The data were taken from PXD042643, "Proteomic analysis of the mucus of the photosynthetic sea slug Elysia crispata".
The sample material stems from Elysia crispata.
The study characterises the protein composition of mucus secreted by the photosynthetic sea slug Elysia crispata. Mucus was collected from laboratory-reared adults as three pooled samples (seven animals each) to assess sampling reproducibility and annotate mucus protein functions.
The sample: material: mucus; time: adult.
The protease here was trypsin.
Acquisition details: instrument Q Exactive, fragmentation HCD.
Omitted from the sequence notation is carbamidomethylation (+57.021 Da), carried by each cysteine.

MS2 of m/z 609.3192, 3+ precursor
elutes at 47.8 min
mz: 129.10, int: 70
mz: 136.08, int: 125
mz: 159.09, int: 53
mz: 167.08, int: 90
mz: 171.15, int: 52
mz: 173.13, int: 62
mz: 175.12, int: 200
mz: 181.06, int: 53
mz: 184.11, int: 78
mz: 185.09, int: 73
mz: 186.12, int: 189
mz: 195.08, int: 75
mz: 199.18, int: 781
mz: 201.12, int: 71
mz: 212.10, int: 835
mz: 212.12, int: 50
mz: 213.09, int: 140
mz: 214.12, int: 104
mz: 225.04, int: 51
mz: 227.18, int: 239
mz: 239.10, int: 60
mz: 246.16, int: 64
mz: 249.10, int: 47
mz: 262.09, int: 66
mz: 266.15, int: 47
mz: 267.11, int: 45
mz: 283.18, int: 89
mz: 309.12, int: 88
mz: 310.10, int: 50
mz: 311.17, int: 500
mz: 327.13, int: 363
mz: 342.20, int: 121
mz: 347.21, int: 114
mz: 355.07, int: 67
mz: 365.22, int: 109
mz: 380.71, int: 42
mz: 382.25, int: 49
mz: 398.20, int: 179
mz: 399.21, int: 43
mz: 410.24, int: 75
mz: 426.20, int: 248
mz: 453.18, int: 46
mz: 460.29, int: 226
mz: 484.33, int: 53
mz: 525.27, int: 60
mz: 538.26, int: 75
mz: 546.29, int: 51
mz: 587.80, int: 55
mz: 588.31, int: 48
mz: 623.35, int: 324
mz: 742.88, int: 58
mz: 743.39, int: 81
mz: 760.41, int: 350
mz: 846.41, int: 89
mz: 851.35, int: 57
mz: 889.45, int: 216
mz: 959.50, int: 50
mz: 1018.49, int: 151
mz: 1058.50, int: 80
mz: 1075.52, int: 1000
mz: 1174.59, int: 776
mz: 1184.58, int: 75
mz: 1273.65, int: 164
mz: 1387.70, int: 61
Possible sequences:
* ILDPNVVGEEHYLTAR (99%)
Mods: none | Chemical formula: C81H128N22O26 | Theoretical neutral mass: 1824.9370 Da | Precursor error: -0.7 ppm | Protein match: ATP synthase subunit beta (RRG08_040714, A0AAE1BE41) | Taxon: Elysia crispata
Fragment assignments: 1075.52 [y9] | 212.10 [internal PN] | 199.18 [a2] | 1174.59 [y10] | 311.17 [internal PNV] | 327.13 [internal DPN] | 760.41 [y6] | 623.35 [y5] | 426.20 [internal DPNV] | 227.18 [b2] | 460.29 [y4] | 889.45 [y7] | 175.12 [y1] | 186.12 [internal NV-28] | 1273.65 [y11] | 1018.49 [y8] | 213.09 [internal DP] | 136.08 [immonium Y] | 342.20 [b3] | 347.21 [y3] | 214.12 [internal NV] | 743.39 [y6-17] | 1058.50 [y9-17] | 184.11 [internal PN-28] | 538.26 [y9(2+)] | 410.24 [internal PNVV] | 185.09 [internal DP-28] | 246.16 [y2] | 1387.70 [y12] | 742.88 [y13(2+)] | 587.80 [y10(2+)] | 249.10 [internal EH-18] | 453.18 [internal GEEH] | 267.11 [internal EH] | 380.71 [y6(2+)]